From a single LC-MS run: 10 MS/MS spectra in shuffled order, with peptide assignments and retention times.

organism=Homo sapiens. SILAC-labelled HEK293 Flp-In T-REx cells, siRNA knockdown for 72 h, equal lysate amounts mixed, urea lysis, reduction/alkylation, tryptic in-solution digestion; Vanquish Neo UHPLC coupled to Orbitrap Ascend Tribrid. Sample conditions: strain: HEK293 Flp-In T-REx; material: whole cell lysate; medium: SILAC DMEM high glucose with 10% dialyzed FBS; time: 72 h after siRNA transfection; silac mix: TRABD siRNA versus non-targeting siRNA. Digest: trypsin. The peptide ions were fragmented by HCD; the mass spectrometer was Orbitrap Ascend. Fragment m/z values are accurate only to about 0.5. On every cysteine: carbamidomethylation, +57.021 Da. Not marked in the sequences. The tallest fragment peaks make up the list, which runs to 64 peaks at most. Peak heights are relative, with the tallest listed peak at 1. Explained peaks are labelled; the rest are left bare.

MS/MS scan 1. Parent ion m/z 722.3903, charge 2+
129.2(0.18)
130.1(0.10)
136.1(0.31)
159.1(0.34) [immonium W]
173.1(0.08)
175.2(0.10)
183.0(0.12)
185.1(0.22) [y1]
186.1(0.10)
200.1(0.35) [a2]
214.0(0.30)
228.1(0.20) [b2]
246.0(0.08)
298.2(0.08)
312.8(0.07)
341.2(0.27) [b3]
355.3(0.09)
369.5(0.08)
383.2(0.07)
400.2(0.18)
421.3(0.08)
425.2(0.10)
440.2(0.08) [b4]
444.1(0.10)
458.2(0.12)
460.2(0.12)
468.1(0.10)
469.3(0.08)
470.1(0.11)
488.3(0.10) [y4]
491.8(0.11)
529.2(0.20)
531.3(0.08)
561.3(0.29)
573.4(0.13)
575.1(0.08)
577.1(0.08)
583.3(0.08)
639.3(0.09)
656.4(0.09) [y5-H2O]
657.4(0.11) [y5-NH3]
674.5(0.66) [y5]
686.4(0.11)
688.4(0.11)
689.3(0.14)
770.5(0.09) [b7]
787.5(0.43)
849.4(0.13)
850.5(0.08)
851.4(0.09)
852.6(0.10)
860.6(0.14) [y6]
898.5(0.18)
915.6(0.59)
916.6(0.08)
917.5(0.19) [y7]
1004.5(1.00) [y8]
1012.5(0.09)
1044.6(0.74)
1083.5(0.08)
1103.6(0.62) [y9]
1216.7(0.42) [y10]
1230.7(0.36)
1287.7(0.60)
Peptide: NLLVSGWWGFVR[Label:13C(6)15N(4)] [99%]
RT (min): 70.1

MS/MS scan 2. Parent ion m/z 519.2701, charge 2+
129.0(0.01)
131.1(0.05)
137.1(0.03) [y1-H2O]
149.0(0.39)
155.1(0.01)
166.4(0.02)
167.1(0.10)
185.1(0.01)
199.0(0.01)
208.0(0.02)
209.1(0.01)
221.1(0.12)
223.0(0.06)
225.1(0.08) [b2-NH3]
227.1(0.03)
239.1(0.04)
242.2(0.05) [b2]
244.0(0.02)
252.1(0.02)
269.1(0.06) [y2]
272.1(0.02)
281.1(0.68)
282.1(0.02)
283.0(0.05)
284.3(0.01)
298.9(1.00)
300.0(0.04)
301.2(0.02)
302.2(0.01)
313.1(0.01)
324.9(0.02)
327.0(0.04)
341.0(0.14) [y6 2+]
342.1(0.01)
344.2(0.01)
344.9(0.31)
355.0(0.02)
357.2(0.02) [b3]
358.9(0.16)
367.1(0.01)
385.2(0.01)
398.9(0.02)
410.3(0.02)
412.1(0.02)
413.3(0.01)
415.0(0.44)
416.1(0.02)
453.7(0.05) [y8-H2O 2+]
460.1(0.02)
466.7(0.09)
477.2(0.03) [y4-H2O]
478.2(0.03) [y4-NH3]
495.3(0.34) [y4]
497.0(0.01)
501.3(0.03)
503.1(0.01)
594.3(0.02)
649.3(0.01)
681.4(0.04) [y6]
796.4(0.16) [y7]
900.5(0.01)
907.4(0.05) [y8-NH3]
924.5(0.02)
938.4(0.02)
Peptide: LQDSVPENK[Label:13C(6)15N(2)] [99%]
RT (min): 18.9

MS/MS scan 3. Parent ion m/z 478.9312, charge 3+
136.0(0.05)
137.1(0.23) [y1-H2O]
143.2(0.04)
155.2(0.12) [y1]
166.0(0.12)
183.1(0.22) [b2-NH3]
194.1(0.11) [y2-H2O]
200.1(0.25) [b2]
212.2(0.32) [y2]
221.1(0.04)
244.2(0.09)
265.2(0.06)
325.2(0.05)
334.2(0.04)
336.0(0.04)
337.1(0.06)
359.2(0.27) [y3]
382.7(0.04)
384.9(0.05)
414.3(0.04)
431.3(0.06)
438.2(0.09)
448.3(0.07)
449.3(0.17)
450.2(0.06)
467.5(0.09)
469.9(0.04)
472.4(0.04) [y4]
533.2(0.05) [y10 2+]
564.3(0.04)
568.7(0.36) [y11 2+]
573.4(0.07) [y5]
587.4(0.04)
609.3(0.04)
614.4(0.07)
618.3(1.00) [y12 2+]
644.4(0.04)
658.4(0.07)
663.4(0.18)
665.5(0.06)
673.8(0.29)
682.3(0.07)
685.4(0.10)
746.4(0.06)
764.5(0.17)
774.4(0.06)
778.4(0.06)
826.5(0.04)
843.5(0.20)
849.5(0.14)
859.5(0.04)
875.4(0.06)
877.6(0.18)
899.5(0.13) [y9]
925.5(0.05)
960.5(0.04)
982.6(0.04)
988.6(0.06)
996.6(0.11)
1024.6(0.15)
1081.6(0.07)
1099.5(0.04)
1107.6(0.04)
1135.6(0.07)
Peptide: AQVAR[Label:13C(6)15N(4)]PGGDTIFGK[Label:13C(6)15N(2)] [99%]
RT (min): 35.0

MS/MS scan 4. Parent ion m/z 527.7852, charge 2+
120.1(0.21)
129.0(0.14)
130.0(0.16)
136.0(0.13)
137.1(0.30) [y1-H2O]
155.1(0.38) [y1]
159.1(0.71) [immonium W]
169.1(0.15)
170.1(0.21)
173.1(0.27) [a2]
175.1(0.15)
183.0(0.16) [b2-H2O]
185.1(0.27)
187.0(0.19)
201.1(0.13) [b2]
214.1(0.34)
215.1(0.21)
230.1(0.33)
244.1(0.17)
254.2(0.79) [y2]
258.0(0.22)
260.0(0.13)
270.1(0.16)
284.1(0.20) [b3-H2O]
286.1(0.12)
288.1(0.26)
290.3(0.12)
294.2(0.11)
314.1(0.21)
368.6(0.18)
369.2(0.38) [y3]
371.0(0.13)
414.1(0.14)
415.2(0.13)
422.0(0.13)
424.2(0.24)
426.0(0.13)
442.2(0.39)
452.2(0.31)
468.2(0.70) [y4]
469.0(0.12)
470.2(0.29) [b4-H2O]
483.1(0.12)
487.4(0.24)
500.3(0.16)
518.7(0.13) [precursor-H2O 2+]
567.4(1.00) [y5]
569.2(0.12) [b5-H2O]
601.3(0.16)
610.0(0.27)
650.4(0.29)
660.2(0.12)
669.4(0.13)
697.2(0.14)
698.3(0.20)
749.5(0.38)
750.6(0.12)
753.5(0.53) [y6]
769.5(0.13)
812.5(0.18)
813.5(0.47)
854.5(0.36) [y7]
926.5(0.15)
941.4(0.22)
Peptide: EATWVVDVK[Label:13C(6)15N(2)] [99%]
RT (min): 44.2

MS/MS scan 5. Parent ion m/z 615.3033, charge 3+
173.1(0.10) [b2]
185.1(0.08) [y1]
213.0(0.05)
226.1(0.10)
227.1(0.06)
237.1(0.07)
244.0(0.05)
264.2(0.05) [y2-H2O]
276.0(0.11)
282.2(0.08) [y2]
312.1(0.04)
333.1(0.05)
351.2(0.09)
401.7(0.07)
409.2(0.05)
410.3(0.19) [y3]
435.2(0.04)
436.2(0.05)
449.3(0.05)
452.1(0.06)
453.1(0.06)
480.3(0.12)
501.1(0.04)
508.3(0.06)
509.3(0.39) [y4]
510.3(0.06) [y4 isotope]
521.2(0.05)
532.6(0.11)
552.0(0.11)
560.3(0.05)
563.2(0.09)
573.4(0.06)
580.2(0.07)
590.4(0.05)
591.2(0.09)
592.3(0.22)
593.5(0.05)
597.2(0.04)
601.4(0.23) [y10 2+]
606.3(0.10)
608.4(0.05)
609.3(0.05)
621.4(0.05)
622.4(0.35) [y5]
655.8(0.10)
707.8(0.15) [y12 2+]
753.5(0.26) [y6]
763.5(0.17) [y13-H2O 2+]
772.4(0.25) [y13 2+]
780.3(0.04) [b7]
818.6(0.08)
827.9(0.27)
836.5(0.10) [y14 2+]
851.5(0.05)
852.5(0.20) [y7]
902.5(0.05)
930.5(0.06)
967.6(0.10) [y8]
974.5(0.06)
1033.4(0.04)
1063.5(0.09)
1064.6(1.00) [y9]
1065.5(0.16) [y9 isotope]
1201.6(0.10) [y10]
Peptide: GDQENVHPDVMLVQPR[Label:13C(6)15N(4)] [99%]
RT (min): 45.1

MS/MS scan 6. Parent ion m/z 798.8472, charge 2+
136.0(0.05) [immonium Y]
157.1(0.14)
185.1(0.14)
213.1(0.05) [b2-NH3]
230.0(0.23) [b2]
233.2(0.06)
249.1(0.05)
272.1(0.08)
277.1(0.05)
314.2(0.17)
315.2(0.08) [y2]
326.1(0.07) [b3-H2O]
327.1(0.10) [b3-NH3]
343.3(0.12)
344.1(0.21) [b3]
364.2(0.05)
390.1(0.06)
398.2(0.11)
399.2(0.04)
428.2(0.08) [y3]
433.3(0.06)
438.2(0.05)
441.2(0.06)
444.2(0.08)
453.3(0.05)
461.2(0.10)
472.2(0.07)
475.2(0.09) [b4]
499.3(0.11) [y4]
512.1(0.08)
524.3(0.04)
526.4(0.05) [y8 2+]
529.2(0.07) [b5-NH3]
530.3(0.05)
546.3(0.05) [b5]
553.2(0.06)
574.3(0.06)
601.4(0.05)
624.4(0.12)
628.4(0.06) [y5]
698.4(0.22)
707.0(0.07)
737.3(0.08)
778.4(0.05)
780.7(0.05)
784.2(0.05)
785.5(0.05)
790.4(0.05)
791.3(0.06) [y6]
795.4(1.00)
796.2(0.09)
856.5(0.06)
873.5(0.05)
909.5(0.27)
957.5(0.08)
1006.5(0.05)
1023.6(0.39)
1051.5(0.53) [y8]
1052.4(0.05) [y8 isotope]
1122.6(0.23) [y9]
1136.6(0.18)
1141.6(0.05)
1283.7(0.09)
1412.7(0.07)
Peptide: DNNMAPYYEALCK[Label:13C(6)15N(2)] [99%]
RT (min): 50.7

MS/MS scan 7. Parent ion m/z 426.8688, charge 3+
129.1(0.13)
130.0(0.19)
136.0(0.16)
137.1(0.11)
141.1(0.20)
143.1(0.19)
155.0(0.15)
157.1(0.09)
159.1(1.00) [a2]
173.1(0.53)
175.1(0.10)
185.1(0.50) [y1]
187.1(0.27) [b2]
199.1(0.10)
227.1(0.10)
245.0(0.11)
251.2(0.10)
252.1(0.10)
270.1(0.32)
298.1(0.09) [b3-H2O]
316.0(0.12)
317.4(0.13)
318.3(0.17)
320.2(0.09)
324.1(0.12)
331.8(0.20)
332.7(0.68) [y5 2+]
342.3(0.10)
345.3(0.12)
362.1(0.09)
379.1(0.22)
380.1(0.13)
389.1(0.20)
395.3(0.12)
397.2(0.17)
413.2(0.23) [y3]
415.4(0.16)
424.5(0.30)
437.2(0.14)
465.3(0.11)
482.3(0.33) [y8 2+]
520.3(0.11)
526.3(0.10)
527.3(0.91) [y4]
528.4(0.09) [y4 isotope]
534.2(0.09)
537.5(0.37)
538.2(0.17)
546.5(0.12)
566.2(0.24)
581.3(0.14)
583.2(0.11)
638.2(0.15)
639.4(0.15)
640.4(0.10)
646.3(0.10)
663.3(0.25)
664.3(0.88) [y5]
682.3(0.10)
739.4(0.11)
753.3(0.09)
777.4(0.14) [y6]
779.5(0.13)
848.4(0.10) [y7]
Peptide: DAEDALHNLDR[Label:13C(6)15N(4)] [99%]
RT (min): 35.2

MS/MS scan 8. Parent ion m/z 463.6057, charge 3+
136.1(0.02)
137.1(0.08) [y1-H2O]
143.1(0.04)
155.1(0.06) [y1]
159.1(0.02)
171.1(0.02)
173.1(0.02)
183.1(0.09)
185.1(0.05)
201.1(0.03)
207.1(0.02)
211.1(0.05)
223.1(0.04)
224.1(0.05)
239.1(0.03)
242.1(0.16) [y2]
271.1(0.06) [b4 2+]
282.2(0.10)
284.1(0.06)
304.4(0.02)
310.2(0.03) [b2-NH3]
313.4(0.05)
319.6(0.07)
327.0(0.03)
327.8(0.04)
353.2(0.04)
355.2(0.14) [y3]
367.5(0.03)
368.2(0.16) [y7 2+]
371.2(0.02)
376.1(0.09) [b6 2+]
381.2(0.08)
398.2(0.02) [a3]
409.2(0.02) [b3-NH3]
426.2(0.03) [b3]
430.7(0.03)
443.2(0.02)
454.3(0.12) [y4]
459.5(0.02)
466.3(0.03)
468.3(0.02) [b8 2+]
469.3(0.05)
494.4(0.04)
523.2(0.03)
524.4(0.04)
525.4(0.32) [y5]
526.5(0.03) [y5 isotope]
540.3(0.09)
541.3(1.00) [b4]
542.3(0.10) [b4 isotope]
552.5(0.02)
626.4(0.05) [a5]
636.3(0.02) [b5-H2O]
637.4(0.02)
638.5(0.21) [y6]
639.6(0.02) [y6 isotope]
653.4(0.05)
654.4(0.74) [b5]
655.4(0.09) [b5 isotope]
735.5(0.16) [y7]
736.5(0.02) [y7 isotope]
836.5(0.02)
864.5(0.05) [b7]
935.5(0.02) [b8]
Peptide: CR[Label:13C(6)15N(4)]VDLPLAVLSK[Label:13C(6)15N(2)] [99%]
RT (min): 60.1

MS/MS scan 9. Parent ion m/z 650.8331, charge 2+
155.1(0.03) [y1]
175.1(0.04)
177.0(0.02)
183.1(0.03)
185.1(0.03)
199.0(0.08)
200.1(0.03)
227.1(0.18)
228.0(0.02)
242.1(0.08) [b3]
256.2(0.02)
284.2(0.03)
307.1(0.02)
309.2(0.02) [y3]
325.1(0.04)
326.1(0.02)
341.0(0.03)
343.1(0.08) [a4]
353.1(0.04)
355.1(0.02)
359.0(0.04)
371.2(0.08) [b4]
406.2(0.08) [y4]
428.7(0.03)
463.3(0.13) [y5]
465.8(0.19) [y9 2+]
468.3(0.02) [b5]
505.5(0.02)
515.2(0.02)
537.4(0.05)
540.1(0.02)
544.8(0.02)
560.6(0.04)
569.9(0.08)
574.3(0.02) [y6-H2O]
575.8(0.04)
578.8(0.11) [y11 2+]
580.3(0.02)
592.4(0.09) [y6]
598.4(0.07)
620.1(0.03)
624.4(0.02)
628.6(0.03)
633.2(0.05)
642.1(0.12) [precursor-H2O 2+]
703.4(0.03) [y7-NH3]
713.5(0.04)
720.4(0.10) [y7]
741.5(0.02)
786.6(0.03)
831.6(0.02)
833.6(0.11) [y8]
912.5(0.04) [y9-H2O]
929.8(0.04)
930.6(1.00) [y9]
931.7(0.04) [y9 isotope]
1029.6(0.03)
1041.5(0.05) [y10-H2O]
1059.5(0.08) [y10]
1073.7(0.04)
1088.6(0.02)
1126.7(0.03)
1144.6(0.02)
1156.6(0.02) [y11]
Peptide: SGPEPLQEGPGPK[Label:13C(6)15N(2)] [99%]
RT (min): 27.5

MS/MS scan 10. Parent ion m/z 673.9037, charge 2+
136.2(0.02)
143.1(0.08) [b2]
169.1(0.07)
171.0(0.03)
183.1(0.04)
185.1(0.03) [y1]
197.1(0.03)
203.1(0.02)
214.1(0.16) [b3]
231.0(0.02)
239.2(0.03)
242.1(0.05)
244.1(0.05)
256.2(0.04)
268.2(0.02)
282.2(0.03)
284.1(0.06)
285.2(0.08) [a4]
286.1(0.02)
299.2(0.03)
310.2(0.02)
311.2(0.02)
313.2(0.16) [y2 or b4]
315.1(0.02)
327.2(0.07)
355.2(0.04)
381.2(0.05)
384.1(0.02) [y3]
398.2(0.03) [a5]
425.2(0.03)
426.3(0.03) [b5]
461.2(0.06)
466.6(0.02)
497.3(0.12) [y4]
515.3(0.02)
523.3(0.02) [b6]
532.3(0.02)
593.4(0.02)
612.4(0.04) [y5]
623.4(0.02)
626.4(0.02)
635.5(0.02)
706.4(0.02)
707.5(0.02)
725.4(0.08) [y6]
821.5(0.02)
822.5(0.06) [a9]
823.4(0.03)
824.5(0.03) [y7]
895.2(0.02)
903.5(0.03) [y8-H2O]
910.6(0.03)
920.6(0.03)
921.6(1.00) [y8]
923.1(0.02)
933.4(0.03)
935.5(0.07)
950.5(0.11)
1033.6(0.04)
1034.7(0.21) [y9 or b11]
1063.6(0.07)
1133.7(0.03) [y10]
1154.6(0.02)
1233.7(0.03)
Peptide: AAAVLPVLDLAQR[Label:13C(6)15N(4)] [99%]
RT (min): 64.8